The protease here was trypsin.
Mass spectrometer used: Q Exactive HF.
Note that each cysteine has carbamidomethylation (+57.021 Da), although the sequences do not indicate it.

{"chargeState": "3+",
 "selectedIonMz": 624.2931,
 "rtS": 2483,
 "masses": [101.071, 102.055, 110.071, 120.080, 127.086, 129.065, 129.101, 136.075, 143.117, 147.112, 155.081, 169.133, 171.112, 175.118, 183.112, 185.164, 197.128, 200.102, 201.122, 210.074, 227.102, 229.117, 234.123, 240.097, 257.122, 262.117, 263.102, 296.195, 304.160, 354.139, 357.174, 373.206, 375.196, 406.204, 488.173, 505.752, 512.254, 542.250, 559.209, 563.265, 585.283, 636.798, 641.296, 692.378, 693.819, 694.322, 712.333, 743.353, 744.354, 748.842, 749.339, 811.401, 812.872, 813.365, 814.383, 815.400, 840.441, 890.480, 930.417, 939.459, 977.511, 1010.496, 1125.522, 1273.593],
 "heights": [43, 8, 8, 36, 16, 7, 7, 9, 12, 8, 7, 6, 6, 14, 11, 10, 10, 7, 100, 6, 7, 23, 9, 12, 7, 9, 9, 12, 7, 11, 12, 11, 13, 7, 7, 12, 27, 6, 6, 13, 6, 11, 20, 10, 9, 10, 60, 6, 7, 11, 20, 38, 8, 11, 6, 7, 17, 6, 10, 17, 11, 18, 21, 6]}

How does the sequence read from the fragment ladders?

The neutral mass calculated from the precursor m/z 624.2931 and charge 3+ is 1869.857 Da.

y series, C-terminal residue first, counted from water plus a proton (19.018):
y1 175.118: +156.100 = R
y2 304.160: +129.042 = E
y3 375.196: +71.036 = A
y4 512.254: +137.058 = H
y5 641.296: +129.042 = E
y6 712.333: +71.037 = A
y7 811.401: +99.068 = V
y8 939.459: +128.058 = Q
y9 1010.496: +71.037 = A
y10 1125.522: +115.026 = D
Remainder from the last y ion to MH+: 745.34 = an open gap

b ladder, read from the N-terminal end, beginning with a proton (1.007):
b2 229.117: +228.110 = a gap consistent with D + L/I, or E + V, or M + P
b3 357.174: +128.057 = Q

Between the cleavages of b 357.174 and y 1125.522, by the precursor mass: 389.18 = an open gap

Reading, N- to C-terminus: <gap 228.110>Q<gap 389.18>DAQVAEHAER (unresolved stretches are given as masses).

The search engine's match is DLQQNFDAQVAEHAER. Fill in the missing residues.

228.110 = DL (calculated 228.111)
389.18 = QNF (calculated 389.170)
The whole peptide comes to 1869.861 Da, against 1869.857 measured.

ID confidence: 99%
Identified fragments: 101.071 immonium Q | 102.055 immonium E | 110.071 immonium H | 120.080 immonium F | 143.117 int. VA-CO | 171.112 int. VA | 175.118 y1 | 200.102 int. AQ | 201.122 a2 | 229.117 b2 | 234.123 int. NF-CO | 257.122 int. QQ | 262.117 int. NF | 263.102 int. FD | 304.160 y2 | 357.174 b3 | 375.196 y3 | 406.204 y7²⁺ | 505.752 y9²⁺ | 512.254 y4 | 563.265 y10²⁺ | 636.798 y11²⁺ | 641.296 y5 | 693.819 y12²⁺ | 694.322 y6-H2O | 712.333 y6 | 748.842 b13²⁺ | 749.339 y13-NH3²⁺ | 811.401 y7 | 812.872 y14-H2O²⁺ | 813.365 y14-NH3²⁺ | 939.459 y8 | 1010.496 y9 | 1125.522 y10